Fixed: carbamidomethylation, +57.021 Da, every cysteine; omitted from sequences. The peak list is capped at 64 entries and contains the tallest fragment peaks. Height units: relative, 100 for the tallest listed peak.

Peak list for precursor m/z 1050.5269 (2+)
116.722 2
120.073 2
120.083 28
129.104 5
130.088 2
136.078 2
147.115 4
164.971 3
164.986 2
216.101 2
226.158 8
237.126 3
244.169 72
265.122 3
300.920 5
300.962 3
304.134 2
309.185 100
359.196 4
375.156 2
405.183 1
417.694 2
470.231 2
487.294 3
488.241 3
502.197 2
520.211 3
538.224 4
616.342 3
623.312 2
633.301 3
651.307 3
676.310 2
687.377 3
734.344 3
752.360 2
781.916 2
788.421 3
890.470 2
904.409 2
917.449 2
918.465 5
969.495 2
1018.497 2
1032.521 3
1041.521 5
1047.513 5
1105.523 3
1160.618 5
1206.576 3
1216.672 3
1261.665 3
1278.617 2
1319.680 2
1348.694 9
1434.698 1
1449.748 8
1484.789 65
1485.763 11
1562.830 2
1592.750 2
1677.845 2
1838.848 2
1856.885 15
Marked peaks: 147.115 is y1; 244.169 is y2; 359.196 is y3; 487.294 is y4; 616.342 is y5; 687.377 is y6; 788.421 is y7; 1047.513 is y9; 1160.618 is y10; 1261.665 is y11; 1348.694 is y12; 1449.748 is y13; 1562.830 is y14; 781.916 is y14++; 1677.845 is y15; 918.465 is y17++; 265.122 is b2; 538.224 is b5; 651.307 is b6; 752.360 is b7; 1856.885 is b17; 129.104 is y1-H2O; 130.088 is y1-NH3; 226.158 is y2-H2O; 304.134 is b3-H2O; 405.183 is b4-H2O; 520.211 is b5-H2O; 633.301 is b6-H2O; 734.344 is b7-H2O; 1838.848 is b17-H2O; 237.126 is a2; 623.312 is a6; 1041.521 is parent-H2O++; 375.156 is TGTD internal; 470.231 is EKDP internal; 136.078 is Y immonium
What it could be:
1. YTGTDLTSTLQMTAEKDPK [0.99]
Elemental formula: C89H146N22O34S | Calculated mass: 2099.0093 Da | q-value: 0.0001 | Precursor neutral mass: 2099.039 Da

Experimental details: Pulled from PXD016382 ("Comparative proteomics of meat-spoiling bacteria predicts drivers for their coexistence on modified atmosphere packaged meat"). Experimental condition: material: bacterial cells; medium: meat simulation medium; time: exponential growth phase. The protein sample was treated with trypsin for digestion. The mass spectrometer used was Q Exactive HF-X, with HCD as the fragmentation method.